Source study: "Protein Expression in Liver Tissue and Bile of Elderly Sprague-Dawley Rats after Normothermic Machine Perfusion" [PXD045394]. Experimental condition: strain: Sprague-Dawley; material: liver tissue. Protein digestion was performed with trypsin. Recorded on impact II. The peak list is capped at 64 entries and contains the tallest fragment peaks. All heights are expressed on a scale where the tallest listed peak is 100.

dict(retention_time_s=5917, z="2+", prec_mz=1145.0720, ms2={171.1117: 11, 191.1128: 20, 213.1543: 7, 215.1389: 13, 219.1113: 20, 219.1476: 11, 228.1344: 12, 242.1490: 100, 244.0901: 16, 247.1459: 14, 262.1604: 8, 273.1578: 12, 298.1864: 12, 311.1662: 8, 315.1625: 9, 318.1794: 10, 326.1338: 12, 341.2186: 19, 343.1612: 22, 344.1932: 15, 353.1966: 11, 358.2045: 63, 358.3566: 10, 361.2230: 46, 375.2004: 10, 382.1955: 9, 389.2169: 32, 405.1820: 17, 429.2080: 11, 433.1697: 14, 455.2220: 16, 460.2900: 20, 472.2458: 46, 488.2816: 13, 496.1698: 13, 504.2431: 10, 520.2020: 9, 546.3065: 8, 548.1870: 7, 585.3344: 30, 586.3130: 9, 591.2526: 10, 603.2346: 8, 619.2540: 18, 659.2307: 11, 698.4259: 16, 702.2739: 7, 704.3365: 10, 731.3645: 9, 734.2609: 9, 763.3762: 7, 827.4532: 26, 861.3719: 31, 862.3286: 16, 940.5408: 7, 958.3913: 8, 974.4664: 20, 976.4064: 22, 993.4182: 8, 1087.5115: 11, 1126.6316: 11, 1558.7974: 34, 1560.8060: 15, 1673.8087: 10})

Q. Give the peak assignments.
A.
* 358.2045 = y3
* 472.2458 = y4
* 585.3344 = y5
* 698.4259 = y6
* 827.4532 = y7
* 940.5408 = y8
* 1126.6316 = y9
* 1558.7974 = y13
* 1673.8087 = y14
* 171.1117 = b2
* 242.1490 = b3
* 389.2169 = b4
* 488.2816 = b5
* 731.3645 = b7
* 455.2220 = y4-NH3
* 361.2230 = a4
* 460.2900 = a5
* 318.1794 = int AFV
* 341.2186 = int ILN
* 343.1612 = int VQD
* 375.2004 = int FVQ
* 429.2080 = int WIE
* 433.1697 = int PDGY

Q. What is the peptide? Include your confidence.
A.
1) GLAFVQDPDGYWIEILNPNK, 99%